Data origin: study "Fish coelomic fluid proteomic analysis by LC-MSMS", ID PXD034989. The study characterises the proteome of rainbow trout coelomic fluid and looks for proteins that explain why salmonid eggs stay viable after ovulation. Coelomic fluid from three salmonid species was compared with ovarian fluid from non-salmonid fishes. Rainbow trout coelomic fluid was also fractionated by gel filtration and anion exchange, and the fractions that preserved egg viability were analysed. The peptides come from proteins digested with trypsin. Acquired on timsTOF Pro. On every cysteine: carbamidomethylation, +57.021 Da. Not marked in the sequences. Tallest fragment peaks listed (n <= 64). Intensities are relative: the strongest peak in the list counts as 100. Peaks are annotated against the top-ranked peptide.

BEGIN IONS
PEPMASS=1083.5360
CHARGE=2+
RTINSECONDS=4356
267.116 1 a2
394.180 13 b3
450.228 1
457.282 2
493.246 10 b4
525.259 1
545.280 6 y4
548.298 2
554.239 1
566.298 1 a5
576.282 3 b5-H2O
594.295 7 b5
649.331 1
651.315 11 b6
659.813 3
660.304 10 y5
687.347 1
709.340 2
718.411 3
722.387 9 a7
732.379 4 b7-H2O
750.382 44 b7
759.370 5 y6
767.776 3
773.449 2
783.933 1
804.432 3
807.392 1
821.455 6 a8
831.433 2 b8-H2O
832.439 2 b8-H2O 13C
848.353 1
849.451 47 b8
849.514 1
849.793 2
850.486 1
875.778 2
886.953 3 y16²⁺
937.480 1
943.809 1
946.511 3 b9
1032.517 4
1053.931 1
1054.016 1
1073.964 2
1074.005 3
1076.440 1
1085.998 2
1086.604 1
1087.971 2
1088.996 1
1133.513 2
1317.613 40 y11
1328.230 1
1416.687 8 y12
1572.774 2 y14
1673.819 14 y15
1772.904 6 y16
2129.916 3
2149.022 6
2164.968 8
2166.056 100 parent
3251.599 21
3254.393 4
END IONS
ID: MYVVTGVVPSSTWVDQNQR (99%)
Molecular formula: C95H148N26O30S
Intensity explained: 77%
Backbone bonds with an ion: 10 of 18
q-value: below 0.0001
Neutral mass: 2165.057 Da
Order taken from the database: M1-V3, S10-W13, Q16-R19